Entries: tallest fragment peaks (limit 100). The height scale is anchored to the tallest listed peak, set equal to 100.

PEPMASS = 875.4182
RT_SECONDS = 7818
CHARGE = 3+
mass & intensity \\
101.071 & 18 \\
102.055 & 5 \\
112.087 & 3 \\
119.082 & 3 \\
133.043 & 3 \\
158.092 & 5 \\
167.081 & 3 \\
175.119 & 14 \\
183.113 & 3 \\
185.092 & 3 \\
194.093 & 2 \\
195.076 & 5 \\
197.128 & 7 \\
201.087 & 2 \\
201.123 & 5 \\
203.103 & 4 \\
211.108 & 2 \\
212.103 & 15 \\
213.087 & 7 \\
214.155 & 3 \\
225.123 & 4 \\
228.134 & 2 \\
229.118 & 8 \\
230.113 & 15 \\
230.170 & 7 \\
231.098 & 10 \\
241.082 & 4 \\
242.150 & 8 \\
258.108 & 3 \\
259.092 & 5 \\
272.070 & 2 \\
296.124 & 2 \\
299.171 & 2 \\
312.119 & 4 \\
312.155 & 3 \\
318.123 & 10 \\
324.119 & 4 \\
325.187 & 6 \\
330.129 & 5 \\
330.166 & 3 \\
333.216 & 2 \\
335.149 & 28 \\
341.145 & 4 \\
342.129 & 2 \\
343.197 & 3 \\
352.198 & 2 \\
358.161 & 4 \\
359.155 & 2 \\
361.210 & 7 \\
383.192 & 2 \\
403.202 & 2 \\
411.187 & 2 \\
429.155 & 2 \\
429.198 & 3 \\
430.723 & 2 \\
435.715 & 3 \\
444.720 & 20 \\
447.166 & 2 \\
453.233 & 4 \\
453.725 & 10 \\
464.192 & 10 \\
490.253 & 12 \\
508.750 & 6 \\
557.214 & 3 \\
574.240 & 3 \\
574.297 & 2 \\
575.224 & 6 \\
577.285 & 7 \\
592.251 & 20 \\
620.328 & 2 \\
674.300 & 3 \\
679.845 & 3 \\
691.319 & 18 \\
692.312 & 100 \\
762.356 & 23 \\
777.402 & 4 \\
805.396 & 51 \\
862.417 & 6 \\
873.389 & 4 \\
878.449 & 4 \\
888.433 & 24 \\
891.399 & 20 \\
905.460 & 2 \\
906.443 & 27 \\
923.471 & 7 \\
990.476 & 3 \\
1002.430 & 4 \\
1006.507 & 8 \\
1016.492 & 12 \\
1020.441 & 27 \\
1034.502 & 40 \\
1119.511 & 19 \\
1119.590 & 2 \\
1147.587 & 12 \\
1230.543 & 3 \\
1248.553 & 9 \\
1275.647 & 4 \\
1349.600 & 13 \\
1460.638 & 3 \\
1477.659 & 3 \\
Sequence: (+229.16)-MESDLTQLQTEVEEAVQEC(+57.02)R
Certainty: 99%
PTMs: a TMT 6/10/11-plex tag on the N-terminus and carbamidomethylation on C19
Formula: C104[13C]4H179N28[15N]O42S2
Monoisotopic mass: 2623.2308 Da
Share of listed intensity explained: 85%
Bond coverage: 19 of 19
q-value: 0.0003
From protein: Myosin-6 (Myh6, Q02566)
Marked peaks: y1 +R 175.119 | y2 +C(+57.02) 335.149 | y3 +E 464.192 | y4 +Q 592.251 | y5 +V 691.319 | y6 +A 762.356 | y7 +E 891.399 | y8 +E 1020.441 | y9 +V 1119.511 | y10 +E 1248.553 | y11 +T 1349.600 | y12 +Q 1477.659 | b1 +(+229.16)-M 361.210 | b2 +E 490.253 | b3 +S 577.285 | b4 +D 692.312 | b5 +L 805.396 | b6 +T 906.443 | b7 +Q 1034.502 | b8 +L 1147.587 | b9 +Q 1275.647 | y1-NH3 158.092 | y2-NH3 318.123 | y3-NH3 447.166 | y4-H2O 574.240 | y4-NH3 575.224 | y7-H2O 873.389 | y8-H2O 1002.430 | y10-H2O 1230.543 | y12-NH3 1460.638 | b4-H2O 674.300 | b6-H2O 888.433 | b7-H2O 1016.492 | a1 333.216 | a5 777.402 | a6 878.449 | a7 1006.507 | a8 1119.590 | int EA 201.087 | int DL-CO 201.123 | int TE-CO 203.103 | int TQ-H2O 212.103 | int TE-H2O 213.087 | int QL-CO 214.155 | int VQ 228.134 | int DL 229.118 | int TQ 230.113 | int TE 231.098 | int EE-H2O 241.082 | int QL 242.150 | int QE 258.108 | int EE 259.092 | int AVQ 299.171 | int EEA-H2O 312.119 | int DLT-H2O 312.155 | int LTQ-H2O 325.187 | int EEA 330.129 | int DLT 330.166 | int QTE-H2O 341.145 | int LTQ 343.197 | int EVE 358.161 | int QTE 359.155 | int VEEA 429.198 | immonium Q 101.071 | immonium E 102.055 | immonium R-NH3 112.087 | immonium C(cam) 133.043 | cleaved tag 230.170

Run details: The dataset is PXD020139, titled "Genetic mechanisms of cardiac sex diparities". organism=Mus musculus. Recorded for this sample: material: heart; mixed conditions: sexes and strains or genotypes in one TMT set; fraction: 3. The proteins underwent trypsin digestion. The spectra come from Q Exactive HF, and fragmentation was by HCD.